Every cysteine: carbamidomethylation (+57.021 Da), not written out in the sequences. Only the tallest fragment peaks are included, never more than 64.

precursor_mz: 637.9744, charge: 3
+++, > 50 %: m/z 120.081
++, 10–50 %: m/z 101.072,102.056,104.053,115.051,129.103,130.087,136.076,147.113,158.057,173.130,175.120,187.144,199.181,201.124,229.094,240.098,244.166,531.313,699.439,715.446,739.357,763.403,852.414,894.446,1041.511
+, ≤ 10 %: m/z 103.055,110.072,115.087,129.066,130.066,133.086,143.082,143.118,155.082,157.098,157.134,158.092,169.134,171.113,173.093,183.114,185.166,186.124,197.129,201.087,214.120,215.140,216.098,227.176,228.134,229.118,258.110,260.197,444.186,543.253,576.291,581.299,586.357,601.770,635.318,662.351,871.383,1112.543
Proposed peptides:
  [+43.0058]-NATNVEQAFMTMAAEIK	99%
Formula: C80H130N22O28S2 | Calculated mass: 1910.8866 Da | Precursor error: +7.7 ppm | Matched intensity: 48% | Backbone bonds with an ion: 12 of 16 | Precursor neutral mass: 1910.901 Da | Order not fixed by the main ion series: T3-N4, E6-Q7, A13-E15
Annotation: 101.07 -> immonium Q, 102.06 -> immonium E, 104.05 -> immonium M, 120.08 -> immonium F, 129.10 -> y1-H2O+, 130.09 -> y1-NH3+, 147.11 -> y1+, 158.06 -> b1+, 229.09 -> b2+, 260.20 -> y2+, 444.19 -> b4+, 531.31 -> y5+, 543.25 -> b5+, 662.35 -> y6+, 763.40 -> y7+, 871.38 -> b8+, 894.45 -> y8+, 1041.51 -> y9+, 1112.54 -> y10+

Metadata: The sample under study is from Homo sapiens. Proteolysis: trypsin. Peptide fragmentation: HCD.